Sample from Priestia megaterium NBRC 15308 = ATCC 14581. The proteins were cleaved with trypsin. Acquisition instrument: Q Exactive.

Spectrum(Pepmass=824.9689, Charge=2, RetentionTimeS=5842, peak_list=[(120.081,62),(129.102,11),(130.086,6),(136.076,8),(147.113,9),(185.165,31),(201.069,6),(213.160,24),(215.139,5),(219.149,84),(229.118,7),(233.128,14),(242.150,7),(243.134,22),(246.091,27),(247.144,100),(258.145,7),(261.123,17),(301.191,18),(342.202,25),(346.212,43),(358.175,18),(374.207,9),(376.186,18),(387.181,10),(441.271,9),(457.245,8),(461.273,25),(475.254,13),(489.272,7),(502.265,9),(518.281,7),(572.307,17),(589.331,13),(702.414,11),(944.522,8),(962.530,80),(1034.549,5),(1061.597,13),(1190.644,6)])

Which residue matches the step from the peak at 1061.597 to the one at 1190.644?
The spacing comes out at 129.047. That corresponds to glutamate (E), residue mass 129.043.

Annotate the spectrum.
247.144	b2
219.149	a2
962.530	y9
120.081	F immonium
346.212	b3
185.165	int(VI-CO)
461.273	y5
342.202	int(VIE)
213.160	int(VI)
243.134	int(IE)
261.123	int(PY)
572.307	y6-NH3
233.128	int(PY-CO)
589.331	y6
1061.597	y10
129.102	y1-H2O
702.414	y7
147.113	y1
374.207	int(PYI)
502.265	int(PYIQ)
441.271	int(VVIE)
136.076	Y immonium
944.522	y9-H2O
258.145	int(GSL)
242.150	int(IQ)
229.118	int(EV)
130.086	y1-NH3
1190.644	y11
215.139	int(IE-CO)

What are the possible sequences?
{"FVVIEVPYIQGGSLK": "99%"}

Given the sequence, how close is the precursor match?
The m/z calculates to 824.9691, so the error is -0.2 ppm.

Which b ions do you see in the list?
b2 and b3.

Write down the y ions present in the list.
y1, y5, y6, y7, y9, y10 and y11.

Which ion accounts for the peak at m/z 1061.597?
m/z: 1061.597 | Ion: y10 | Description: the last 10 residues (VPYIQGGSLK), charge 1+